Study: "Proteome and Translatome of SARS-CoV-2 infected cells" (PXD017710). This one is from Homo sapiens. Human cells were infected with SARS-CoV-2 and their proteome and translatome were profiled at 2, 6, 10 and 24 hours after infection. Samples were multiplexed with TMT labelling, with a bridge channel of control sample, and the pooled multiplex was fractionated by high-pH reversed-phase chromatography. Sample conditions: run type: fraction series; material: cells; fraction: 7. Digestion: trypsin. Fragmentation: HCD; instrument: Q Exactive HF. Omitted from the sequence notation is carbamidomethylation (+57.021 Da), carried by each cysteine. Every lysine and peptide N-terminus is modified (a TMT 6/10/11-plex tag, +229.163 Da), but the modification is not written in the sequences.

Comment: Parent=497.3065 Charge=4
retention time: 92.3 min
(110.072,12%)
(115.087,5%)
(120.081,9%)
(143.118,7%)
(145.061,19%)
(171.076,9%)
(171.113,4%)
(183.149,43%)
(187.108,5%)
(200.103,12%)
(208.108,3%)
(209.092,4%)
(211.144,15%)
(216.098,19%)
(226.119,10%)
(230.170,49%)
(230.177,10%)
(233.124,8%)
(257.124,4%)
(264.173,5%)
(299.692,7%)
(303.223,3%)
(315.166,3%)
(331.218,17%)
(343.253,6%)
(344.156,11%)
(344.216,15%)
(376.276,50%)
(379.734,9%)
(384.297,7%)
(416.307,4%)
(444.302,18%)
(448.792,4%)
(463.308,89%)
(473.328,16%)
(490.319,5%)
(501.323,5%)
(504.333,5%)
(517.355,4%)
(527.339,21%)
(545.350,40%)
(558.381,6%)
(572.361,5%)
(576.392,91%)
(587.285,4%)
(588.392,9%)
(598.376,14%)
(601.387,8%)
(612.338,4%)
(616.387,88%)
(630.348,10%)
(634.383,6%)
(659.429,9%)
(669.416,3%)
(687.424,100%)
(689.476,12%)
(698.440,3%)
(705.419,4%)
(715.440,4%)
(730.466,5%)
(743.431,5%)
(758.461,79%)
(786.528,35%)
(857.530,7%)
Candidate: TLTAAAVSGAQPILSK
Match confidence: secure, 99%
Chemical formula: C83[13C]8H158N20[15N]2O26
Explained intensity: 83%
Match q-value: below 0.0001
Protein: Perilipin-3 (PLIN3, O60664)
Organism: Homo sapiens
Neutral mass: 1985.197 Da
Residues the ladder does not order: S8-Q11
Ion assignments:
- 687.424: b5+
- 576.392: y3+
- 463.308: y2+
- 616.387: b4+
- 758.461: b6+
- 376.276: y1+
- 230.170: whole tag
- 183.149: PI-CO internal
- 545.350: b3+
- 786.528: y5+
- 527.339: b3-H2O+
- 145.061: SG internal
- 216.098: SGA internal
- 444.302: b2+
- 331.218: b1+
- 211.144: PI internal
- 598.376: b4-H2O+
- 200.103: AQ internal
- 689.476: y4+
- 344.156: SGAQ internal
- 226.119: QP internal
- 588.392: a4+
- 659.429: a5+
- 143.118: AV-CO internal
- 857.530: b7+
- 558.381: y3-H2O+
- 730.466: a6+
- 187.108: VS internal
- 257.124: GAQ internal
- 171.113: AV internal
- 517.355: a3+
- 448.792: y6-H2O++
- 416.307: a2+
- 315.166: TAAA internal
- 669.416: b5-H2O+
- 303.223: a1+